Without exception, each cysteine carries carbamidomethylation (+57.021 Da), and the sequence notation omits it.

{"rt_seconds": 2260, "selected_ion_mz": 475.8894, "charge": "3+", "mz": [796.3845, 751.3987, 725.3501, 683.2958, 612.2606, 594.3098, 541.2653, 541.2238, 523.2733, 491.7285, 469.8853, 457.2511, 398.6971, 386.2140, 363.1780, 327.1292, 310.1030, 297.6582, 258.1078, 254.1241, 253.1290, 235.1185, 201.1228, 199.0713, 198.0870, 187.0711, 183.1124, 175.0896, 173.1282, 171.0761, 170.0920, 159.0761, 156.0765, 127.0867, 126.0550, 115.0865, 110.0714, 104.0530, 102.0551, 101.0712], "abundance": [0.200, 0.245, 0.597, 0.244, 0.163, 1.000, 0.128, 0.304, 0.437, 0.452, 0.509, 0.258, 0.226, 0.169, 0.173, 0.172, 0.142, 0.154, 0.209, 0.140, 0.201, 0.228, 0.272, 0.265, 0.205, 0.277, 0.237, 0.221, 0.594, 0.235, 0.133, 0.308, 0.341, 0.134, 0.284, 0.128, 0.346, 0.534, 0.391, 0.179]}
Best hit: QSEVDAAMANRPH
Posterior probability: 0.99
Modified residues: none
Calculated monoisotopic mass: 1424.6467 Da
Precursor mass error: -0.2 ppm
Bonds covered: 8 of 12
Peptide ends: one end was not made by the enzyme
Stretches of unproven order: Q1-E3, D5-A6, N10-R11
Fragment matches:
- a1, 101.0712
- Imm-E, 102.0551
- Imm-M, 104.0530
- Imm-H, 110.0714
- y1, 156.0765
- int. DA-CO, 159.0761
- int. DA, 187.0711
- b2-H2O, 198.0870
- b2-NH3, 199.0713
- y2-H2O, 235.1185
- y2, 253.1290
- int. DAA, 258.1078
- y5++, 297.6582
- b3-H2O, 327.1292
- y6++, 363.1780
- y7++, 398.6971
- precursor-H2O+++, 469.8853
- y9++, 491.7285
- y4, 523.2733
- b5-H2O, 541.2238
- y10++, 541.2653
- y5, 594.3098
- b6-H2O, 612.2606
- b7-H2O, 683.2958
- y6, 725.3501
- y7, 796.3845

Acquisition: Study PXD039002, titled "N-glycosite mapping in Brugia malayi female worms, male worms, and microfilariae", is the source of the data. The sample derives from Brugia malayi. Recorded for this sample: material: whole worms; time: adult female; treatment: PNGase F deglycosylation in 18O water; extract: total tryptic peptides (no enrichment). Protease used: trypsin. Mass spectrometer Q Exactive, fragmentation HCD.